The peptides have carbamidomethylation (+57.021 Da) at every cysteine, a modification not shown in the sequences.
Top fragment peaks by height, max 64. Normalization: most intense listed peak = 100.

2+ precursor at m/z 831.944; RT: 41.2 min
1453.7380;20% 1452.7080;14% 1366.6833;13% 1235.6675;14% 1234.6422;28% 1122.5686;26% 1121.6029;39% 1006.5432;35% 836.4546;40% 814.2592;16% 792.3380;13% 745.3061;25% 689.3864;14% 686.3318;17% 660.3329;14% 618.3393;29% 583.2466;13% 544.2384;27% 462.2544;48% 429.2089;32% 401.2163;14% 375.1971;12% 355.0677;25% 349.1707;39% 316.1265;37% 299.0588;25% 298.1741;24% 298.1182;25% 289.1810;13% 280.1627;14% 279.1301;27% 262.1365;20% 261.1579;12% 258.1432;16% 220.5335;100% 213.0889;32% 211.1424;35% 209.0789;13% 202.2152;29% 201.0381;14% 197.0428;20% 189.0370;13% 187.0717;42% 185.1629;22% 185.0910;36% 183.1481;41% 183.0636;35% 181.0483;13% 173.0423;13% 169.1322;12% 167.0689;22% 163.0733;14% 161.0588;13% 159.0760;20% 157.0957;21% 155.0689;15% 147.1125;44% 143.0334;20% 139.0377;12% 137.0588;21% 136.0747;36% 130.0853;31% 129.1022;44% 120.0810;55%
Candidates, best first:
#1 IPSMLDGIFAGVISDK (99%)
PTMs: none
Chemical formula: C75H123N17O23S
Cleavages seen: 12 of 15
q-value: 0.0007
Protein match: asparagine synthase (glutamine-hydrolyzing) (PF3D7_0309500, O77330)
Species: Plasmodium falciparum
Explained peaks:
| m/z | ion |
|---|---|
| 120.0810 | Imm-F |
| 129.1022 | y(1)-H2O+ |
| 130.0853 | y(1)-NH3+ |
| 147.1125 | y(1)+ |
| 183.1481 | a(2)+ |
| 211.1424 | b(2)+ |
| 262.1365 | y(2)+ |
| 280.1627 | b(3)-H2O+ |
| 298.1741 | b(3)+ |
| 349.1707 | y(3)+ |
| 401.2163 | a(4)+ |
| 429.2089 | b(4)+ |
| 462.2544 | y(4)+ |
| 544.2384 | internal PSMLD |
| 618.3393 | y(6)+ |
| 689.3864 | y(7)+ |
| 836.4546 | y(8)+ |
| 1006.5432 | y(10)+ |
| 1121.6029 | y(11)+ |

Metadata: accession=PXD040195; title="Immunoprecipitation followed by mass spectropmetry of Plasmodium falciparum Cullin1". Species of origin: Plasmodium falciparum 3D7. Digested with trypsin. The mass spectrometer used was Q Exactive HF, with HCD as the fragmentation method.